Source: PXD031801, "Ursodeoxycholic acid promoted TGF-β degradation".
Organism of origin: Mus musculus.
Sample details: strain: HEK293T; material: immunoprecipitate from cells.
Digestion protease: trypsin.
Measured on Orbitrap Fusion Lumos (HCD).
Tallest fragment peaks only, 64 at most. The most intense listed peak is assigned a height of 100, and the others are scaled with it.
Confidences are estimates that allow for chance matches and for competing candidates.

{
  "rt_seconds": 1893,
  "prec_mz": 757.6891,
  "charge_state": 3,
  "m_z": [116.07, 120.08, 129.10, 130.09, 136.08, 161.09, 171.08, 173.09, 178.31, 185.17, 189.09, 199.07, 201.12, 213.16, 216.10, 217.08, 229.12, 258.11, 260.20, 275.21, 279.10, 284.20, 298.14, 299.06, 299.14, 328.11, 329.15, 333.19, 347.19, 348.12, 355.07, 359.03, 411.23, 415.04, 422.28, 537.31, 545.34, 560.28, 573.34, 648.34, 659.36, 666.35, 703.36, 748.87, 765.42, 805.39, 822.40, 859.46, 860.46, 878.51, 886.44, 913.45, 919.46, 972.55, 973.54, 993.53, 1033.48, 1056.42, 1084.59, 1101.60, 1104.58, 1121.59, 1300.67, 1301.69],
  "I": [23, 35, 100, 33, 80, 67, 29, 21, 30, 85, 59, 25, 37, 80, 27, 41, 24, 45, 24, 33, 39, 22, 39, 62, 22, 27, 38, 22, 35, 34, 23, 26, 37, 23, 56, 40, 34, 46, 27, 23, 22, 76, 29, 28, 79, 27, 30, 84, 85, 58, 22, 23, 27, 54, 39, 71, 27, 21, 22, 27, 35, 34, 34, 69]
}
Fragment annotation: y2 +KK at 275.21, y3 +F at 422.28, y4 +D at 537.31, y5 +E at 666.35, y6 +V at 765.42, y7 +L at 878.51, y8 +D at 993.53, y9 +Q at 1121.59, y12++ +NNM(+15.99) at 748.87, y13++ +L at 805.39, y15++ +SE at 913.45, b2 +TS at 189.09, y1-H2O at 129.10, y1-NH3 at 130.09, y5-H2O at 648.34, y9-NH3 at 1104.58, y17-NH3++ at 1033.48, b2-H2O at 171.08, b3-H2O at 299.14, a2 at 161.09, imm F at 120.08
Candidate: TSQESELNNM(+15.99)QDLVEDFKK - secure, 99%
Modifications: oxidation on M10 | Elemental formula: C94H151N25O38S | Error: +3.6 ppm | Cleavages seen: 12 of 18 | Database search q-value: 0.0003